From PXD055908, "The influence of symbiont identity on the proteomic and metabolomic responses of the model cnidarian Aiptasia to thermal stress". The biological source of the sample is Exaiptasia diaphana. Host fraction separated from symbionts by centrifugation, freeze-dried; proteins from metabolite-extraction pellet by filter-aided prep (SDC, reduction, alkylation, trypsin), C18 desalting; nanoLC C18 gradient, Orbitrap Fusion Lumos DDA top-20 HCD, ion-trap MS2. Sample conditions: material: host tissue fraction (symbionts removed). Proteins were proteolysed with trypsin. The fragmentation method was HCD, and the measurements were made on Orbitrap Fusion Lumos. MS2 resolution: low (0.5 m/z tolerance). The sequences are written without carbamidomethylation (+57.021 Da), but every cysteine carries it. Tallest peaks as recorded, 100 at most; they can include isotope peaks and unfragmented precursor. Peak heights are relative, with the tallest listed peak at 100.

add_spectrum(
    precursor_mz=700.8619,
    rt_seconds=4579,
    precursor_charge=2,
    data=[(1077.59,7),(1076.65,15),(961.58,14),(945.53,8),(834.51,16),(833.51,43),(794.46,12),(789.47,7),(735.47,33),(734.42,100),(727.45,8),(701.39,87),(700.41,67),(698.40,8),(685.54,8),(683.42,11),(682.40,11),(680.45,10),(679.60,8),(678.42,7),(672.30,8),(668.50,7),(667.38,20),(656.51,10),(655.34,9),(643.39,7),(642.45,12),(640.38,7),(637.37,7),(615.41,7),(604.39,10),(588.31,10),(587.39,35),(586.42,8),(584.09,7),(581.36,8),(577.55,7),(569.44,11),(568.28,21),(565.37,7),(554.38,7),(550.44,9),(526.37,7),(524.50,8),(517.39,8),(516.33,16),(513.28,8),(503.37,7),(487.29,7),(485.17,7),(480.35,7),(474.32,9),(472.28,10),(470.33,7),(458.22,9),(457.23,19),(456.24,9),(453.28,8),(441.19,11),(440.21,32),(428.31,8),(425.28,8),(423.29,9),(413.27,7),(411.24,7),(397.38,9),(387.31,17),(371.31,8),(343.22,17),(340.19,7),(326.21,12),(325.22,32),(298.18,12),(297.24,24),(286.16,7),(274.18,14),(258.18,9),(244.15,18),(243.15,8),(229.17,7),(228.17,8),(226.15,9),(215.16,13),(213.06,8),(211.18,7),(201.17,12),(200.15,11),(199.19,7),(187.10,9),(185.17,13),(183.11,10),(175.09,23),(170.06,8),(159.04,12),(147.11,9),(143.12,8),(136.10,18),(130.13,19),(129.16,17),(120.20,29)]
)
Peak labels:
| m/z | ion |
|---|---|
| 734.42 | y6 |
| 833.51 | y7 |
| 587.39 | y5 |
| 735.47 | y6 isotope |
| 325.22 | b3 |
| 440.21 | b4 |
| 120.20 | imm(F) |
| 297.24 | a3 |
| 175.09 | y1 |
| 568.28 | b5 |
| 667.38 | b6 |
| 387.31 | y3 |
| 516.33 | y4 |
| 834.51 | y7 isotope |
| 1076.65 | y9 |
| 274.18 | y2 |
| 961.58 | y8 |
| 441.19 | b4 isotope |
| 569.44 | b5 isotope |
| 588.31 | y5 isotope |
| 226.15 | b2 |
| 1077.59 | y9 isotope |
| 668.50 | b6 isotope |
Proposed peptide: (-17.03)-QNVDQVFAEIVR
Certainty: 99%
Modifications: cyclisation to pyroglutamate on the N-terminus
Theoretical neutral mass: 1399.7096 Da
Precursor error: -0.2 ppm
Share of listed intensity explained: 39%
Bonds covered: 10 of 11
Protein match: small monomeric GTPase (A0A913XQX9)
Observed mass: 1399.709 Da
Order not fixed by the main ion series: Q1-N2